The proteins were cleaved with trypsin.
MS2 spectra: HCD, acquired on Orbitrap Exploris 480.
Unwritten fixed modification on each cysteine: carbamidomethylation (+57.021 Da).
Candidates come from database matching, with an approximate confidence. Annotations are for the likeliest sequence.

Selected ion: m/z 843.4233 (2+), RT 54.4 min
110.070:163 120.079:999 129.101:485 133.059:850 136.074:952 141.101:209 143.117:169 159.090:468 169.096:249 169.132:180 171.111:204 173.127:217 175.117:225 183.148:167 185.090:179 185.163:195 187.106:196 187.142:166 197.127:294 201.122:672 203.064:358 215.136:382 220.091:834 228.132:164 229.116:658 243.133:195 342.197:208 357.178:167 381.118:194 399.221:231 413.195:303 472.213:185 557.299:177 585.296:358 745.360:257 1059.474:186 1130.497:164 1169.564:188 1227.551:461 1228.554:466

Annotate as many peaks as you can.
133.06 is y1 | 159.09 is imm. W | 201.12 is a2 | 203.06 is y2-NH3 | 220.09 is y2 | 229.12 is b2 | 342.20 is b3 | 399.22 is b4 | 413.20 is int PSVE | 472.21 is int GWID | 557.30 is a5 | 585.30 is b5 | 745.36 is y7

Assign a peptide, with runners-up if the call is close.
DLIGWIDQPSVELSN [99%]